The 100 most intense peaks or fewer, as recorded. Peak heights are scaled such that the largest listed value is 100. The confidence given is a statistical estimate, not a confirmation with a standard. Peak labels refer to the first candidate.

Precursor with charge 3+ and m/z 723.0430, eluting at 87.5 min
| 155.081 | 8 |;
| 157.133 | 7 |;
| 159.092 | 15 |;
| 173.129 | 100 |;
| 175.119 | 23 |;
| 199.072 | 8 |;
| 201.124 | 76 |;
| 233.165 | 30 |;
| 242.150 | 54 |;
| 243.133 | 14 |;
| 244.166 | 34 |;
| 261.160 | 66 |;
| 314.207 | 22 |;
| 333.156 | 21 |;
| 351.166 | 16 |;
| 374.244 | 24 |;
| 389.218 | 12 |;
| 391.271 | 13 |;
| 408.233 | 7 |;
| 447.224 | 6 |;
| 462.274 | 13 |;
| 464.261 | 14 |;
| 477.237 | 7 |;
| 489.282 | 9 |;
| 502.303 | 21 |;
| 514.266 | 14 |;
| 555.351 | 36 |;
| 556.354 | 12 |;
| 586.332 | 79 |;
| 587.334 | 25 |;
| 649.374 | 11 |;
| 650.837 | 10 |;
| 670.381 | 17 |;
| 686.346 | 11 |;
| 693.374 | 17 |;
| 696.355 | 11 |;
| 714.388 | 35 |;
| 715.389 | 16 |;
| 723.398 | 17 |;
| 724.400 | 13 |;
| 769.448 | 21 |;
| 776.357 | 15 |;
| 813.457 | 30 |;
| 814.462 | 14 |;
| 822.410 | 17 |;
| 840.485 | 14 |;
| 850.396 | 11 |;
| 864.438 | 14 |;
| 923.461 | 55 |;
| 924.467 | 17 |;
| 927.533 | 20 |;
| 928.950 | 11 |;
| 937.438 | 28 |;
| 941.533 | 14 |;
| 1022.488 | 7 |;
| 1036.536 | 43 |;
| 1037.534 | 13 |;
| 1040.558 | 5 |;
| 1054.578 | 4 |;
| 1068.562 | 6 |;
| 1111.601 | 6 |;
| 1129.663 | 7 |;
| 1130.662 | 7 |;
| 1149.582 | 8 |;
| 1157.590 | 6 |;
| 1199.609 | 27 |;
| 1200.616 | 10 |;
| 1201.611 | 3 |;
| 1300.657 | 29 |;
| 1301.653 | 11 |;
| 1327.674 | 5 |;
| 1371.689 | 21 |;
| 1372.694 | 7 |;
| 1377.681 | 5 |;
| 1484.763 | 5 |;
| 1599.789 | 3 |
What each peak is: 244.166 y2, 555.351 y5, 670.381 y6, 769.448 y7, 840.485 y8, 941.533 y9, 1377.681 y13, 1040.558 y19 2+, 201.124 b2, 314.207 b3, 173.129 a2, 242.150 internal AIG, 477.237 internal LYEA, 556.354 y5 isotope
Putative IDs:
#1 SLLYEAIGYSETAVDPTLPK (confidence 99%)
Modified residues: none
Elemental formula: C99H155N21O33
Theoretical neutral mass: 2166.1096 Da
Matched intensity: 28%
Backbone bonds with an ion: 10 of 19
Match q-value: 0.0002
Protein: Intermembrane lipid transfer protein VPS13A (Vps13a, Q5H8C4)
Protein's organism: Mus musculus
Measured neutral mass: 2166.107 Da
Order not fixed by the main ion series: Y4-I7, G8-E11, P16-L18, P19-K20

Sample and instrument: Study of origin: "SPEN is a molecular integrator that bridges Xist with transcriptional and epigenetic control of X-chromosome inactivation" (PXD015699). organism=Mus musculus. Enzyme used for proteolysis: trypsin. Setup: Q Exactive HF-X, HCD.